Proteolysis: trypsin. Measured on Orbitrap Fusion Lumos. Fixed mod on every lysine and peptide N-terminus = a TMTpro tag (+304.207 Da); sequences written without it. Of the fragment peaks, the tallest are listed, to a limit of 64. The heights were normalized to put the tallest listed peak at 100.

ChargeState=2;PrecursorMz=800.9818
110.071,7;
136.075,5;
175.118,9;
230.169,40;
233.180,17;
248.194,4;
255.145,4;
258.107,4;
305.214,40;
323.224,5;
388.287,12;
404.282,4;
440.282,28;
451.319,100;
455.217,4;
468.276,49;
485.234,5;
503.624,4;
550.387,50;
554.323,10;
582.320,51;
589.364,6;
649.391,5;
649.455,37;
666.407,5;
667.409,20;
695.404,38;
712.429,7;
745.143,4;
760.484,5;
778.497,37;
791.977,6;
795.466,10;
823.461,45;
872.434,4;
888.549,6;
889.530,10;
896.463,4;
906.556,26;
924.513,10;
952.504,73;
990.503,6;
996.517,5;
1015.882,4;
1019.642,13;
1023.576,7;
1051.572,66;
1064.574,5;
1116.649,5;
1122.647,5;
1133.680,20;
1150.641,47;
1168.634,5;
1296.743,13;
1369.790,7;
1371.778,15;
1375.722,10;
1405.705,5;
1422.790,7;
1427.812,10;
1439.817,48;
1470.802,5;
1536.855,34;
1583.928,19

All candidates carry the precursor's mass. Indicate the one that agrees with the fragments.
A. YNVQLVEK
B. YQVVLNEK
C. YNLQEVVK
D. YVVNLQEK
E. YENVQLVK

Final answer: C, YNLQEVVK.

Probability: 99%
Peak labels: 136.075 imm(Y), 258.107 int QE, 305.214 whole tag, 440.282 a1, 451.319 y1, 468.276 b1, 485.234 int NLQE, 550.387 y2, 554.323 a2, 582.320 b2, 649.455 y3, 667.409 a3, 695.404 b3, 760.484 y4-H2O, 778.497 y4, 791.977 prec-H2O++, 795.466 a4, 823.461 b4, 888.549 y5-H2O, 889.530 y5-NH3, 906.556 y5, 924.513 a5, 952.504 b5, 1019.642 y6, 1023.576 a6, 1051.572 b6, 1116.649 y7-NH3, 1122.647 a7, 1133.680 y7, 1150.641 b7